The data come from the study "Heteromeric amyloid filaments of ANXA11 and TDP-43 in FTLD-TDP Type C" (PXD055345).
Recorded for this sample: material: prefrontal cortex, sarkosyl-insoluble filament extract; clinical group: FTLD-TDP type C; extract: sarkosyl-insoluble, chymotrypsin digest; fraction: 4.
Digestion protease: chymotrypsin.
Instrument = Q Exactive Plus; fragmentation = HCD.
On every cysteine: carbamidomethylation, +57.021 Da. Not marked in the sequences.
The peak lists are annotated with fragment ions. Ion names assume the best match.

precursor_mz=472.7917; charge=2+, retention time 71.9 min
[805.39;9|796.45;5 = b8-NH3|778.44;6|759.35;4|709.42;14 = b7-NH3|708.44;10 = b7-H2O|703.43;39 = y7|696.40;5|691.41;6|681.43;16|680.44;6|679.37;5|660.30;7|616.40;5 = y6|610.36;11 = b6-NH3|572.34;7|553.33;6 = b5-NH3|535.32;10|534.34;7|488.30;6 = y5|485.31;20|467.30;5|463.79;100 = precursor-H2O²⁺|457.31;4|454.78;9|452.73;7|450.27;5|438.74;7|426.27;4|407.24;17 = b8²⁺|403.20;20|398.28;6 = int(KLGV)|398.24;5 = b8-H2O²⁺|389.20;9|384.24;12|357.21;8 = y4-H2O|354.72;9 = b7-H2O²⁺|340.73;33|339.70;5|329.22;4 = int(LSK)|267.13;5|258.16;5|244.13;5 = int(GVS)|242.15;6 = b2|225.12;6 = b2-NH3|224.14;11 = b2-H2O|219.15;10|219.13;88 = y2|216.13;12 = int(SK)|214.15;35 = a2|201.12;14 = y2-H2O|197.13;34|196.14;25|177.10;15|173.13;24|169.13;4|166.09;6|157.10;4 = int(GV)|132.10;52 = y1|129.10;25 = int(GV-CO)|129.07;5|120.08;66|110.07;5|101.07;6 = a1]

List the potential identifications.
QLSKLGVSL
Posterior probability: 99%